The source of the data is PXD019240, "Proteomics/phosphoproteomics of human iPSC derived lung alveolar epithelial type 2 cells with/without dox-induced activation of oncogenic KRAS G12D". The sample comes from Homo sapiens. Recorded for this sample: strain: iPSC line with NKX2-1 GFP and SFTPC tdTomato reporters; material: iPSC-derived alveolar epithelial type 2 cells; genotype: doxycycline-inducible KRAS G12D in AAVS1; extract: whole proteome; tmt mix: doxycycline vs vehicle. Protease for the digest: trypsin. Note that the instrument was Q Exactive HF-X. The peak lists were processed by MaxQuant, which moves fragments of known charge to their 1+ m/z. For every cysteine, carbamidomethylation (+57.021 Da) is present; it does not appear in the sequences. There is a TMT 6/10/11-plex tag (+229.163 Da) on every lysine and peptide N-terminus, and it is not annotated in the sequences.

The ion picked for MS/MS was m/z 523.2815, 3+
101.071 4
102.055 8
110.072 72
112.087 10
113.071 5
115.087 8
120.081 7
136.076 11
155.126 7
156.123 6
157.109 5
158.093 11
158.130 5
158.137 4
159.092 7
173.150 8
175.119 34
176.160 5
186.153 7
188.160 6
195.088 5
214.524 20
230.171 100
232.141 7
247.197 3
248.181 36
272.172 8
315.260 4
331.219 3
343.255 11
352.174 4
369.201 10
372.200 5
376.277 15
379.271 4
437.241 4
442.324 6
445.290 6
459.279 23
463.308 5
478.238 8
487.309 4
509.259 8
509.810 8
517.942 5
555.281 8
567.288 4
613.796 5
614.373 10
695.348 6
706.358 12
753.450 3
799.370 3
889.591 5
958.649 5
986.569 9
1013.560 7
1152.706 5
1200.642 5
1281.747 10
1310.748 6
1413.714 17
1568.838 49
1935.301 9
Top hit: LVGDRNEWHGR (confidence 99%)
Calculated monoisotopic mass: 1566.8218 Da
Explained intensity: 44%
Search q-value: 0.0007
Protein match: Golgin subfamily A member 2 (GOLGA2, Q08379)
Order not shown by the fragments: G3-D4, R5-E7
Matched peaks:
imm(E): 102.055
imm(H): 110.072
imm(R-NH3): 112.087
y1-H2O: 157.109
y1-NH3: 158.093
imm(W): 159.092
y1: 175.119
whole tag: 230.171
y2: 232.141
a1: 315.260
b1: 343.255
y3-NH3: 352.174
y3: 369.201
b2: 442.324
y4: 555.281
b4: 614.373
b5-NH3: 753.450
b7: 1013.560